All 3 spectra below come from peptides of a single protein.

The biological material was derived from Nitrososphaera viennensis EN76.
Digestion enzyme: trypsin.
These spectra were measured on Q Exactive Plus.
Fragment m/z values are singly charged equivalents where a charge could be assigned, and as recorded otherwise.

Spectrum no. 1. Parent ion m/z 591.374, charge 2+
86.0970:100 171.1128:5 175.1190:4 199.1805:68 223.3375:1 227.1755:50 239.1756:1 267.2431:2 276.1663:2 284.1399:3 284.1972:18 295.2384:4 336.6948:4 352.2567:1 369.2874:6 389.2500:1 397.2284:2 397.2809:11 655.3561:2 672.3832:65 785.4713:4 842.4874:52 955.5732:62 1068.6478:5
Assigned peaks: immonium L/I (86.10), internal-IG (171.11), y1 (175.12), a2 (199.18), b2 (227.18), y2 (276.17), internal-PW (284.14), internal-LIG (284.20), y5^2 (336.69), a4 (369.29), y3 (389.25), b4 (397.28), y5-17 (655.36), y5 (672.38), y6 (785.47), y7 (842.49), y8 (955.57), y9 (1068.65)
Interpretation: ILIGLPWLTR (99%)

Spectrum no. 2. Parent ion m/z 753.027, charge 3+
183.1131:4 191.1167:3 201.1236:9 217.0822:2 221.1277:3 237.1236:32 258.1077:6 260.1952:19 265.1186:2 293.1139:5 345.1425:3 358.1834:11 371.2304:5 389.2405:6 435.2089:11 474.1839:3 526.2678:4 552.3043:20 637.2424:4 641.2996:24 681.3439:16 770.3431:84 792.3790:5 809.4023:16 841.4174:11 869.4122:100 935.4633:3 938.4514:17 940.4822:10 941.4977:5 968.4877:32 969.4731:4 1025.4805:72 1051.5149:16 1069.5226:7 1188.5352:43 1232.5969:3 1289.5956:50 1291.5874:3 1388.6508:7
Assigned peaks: internal-VT-18 (183.11), internal-VT (201.12), internal-SE (217.08), internal-TY-28 (237.12), internal-EQ (258.11), y2 (260.20), internal-TY (265.12), internal-EY (293.11), internal-SEQ (345.14), b3 (358.18), y3-18 (371.23), y3 (389.24), b8^2 (435.21), internal-SEQE (474.18), b5 (526.27), y4 (552.30), b6 (641.30), y5 (681.34), b7 (770.34), y6-17 (792.38), y6 (809.40), a8 (841.42), b8 (869.41), y7 (938.45), a9 (940.48), b9 (968.49), y8 (1025.48), b10-18 (1051.51), b10 (1069.52), y9 (1188.54), b11 (1232.60), y10 (1289.60), y11 (1388.65)
Interpretation: SNRPADEVVTYSEQEYELK (99%)

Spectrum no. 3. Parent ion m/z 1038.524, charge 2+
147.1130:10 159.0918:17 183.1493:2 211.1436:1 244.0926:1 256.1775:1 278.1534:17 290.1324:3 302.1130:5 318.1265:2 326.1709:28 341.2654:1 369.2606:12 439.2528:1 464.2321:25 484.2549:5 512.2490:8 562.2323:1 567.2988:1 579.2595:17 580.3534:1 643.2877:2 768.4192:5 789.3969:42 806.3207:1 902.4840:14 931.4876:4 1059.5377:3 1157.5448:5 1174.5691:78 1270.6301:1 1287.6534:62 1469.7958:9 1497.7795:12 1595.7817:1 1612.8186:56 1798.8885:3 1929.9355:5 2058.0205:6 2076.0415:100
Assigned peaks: y1 (147.11), immonium W (159.09), internal-LP-28 (183.15), internal-LP (211.14), internal-QD (244.09), b2 (256.18), y2 (278.15), internal-WM-28 (290.13), internal-DW (302.11), internal-WM (318.13), internal-DIP (326.17), a3 (341.27), b3 (369.26), internal-DIPI (439.25), y3 (464.23), internal-PIDW (512.25), y4-17 (562.23), y4 (579.26), b5 (580.35), internal-PIDWM (643.29), b7 (768.42), y6 (789.40), y7 (902.48), b8 (931.49), b9 (1059.54), b10-17 (1157.54), b10 (1174.57), b11-17 (1270.63), b11 (1287.65), a13 (1469.80), b13 (1497.78), b14-17 (1595.78), b14 (1612.82), b15 (1798.89), b16 (1929.94), parent (2076.04)
Interpretation: RVLPNGMYQDIPIDWMK (99%)

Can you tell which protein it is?
DNA-directed RNA polymerase subunit Rpo6 (rpoK, A0A060HNC6).

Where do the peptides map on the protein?
SNRPADEVVTYSEQEYELK (36-54), ILIGLPWLTR (63-72), RVLPNGMYQDIPIDWMK (121-137).

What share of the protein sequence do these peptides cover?
covered=46; length=137 residues; coverage=34%